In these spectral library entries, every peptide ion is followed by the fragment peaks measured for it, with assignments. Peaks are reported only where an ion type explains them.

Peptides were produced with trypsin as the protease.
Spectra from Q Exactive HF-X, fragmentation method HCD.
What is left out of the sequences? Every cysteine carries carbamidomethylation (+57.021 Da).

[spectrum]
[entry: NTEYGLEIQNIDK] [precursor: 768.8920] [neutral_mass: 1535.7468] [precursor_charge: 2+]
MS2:
102.057   18 "imm E"
129.104   6 "y1-H2O+"
136.078   15 "imm Y"
147.115   10 "y1+"
188.105   29 "a2+"
193.099   8 "internal YG-CO"
198.090   26 "b2-H2O+"
199.074   10 "b2-NH3+"
200.142   5 "internal NI-CO"
213.091   6 "internal TE-H2O"
216.101   100 "b2+"
221.095   12 "internal YG"
228.138   6 "internal NI"
231.101   6 "internal TE"
262.143   25 "y2+"
327.134   28 "b3-H2O+"
328.120   5 "b3-NH3+"
345.145   28 "b3+"
375.227   7 "y3+"
489.273   21 "y4+"
490.202   5 "b4-H2O+"
508.213   5 "b4+"
599.325   5 "y5-H2O+"
600.305   11 "y5-NH3+"
617.334   20 "y5+"
730.417   26 "y6+"
859.462   38 "y7+"
972.548   14 "y8+"
1029.572   64 "y9+"
1192.635   52 "y10+"
1321.686   16 "y11+"
Est. probability: 0.99

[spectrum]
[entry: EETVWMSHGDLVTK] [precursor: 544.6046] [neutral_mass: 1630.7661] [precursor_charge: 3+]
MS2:
102.057   20 "a1+"
110.073   16 "imm H"
129.104   64 "y1-H2O+"
130.088   24 "y1-NH3+"
147.115   48 "y1+"
159.094   56 "imm W"
173.131   58 "internal TV-CO"
201.126   17 "internal TV"
230.153   11 "y2-H2O+"
231.101   36 "a2+"
241.085   28 "b2-H2O+"
248.164   46 "y2+"
259.097   14 "b2+"
286.161   13 "internal VW"
290.136   24 "internal WM-CO"
318.131   10 "internal WM"
342.134   42 "b3-H2O+"
385.219   29 "y7++"
428.736   40 "y8++"
441.206   9 "b4-H2O+"
460.319   14 "y4+"
494.257   49 "y9++"
578.786   37 "y10-NH3++"
587.298   100 "y10++"
632.370   28 "y6+"
636.832   13 "y11++"
687.359   11 "y12++"
769.431   19 "y7+"
856.465   50 "y8+"
987.507   22 "y9+"
1173.589   9 "y10+"
Est. probability: 0.99